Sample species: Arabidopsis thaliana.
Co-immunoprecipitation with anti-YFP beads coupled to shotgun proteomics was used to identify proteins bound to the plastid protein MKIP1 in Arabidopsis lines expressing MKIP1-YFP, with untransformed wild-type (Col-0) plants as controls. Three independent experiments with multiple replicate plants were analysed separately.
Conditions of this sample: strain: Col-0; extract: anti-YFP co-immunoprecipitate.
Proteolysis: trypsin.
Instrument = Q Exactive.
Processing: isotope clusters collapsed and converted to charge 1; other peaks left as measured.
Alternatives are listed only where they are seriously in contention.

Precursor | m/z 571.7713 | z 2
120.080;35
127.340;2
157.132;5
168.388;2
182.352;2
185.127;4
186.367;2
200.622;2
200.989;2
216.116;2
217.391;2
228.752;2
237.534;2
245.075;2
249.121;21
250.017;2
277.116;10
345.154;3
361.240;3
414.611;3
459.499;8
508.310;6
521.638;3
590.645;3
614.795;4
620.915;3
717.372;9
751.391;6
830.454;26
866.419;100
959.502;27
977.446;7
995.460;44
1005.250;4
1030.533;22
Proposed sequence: FEDENFTLK
Conf.: very high, 99%
Elemental formula: C52H75N11O18; Calculated mass: 1141.5292 Da; Error: -1.0 ppm; Matched intensity: 62%; Measured neutral mass: 1141.528 Da; Residues the ladder does not order: E4-N5, T7-K9
Identified fragments: 120.080 [imm F], 245.075 [int. ED], 249.121 [a2], 277.116 [b2], 361.240 [y3], 508.310 [y4], 751.391 [y6], 866.419 [y7], 977.446 [y8-H2O], 995.460 [y8]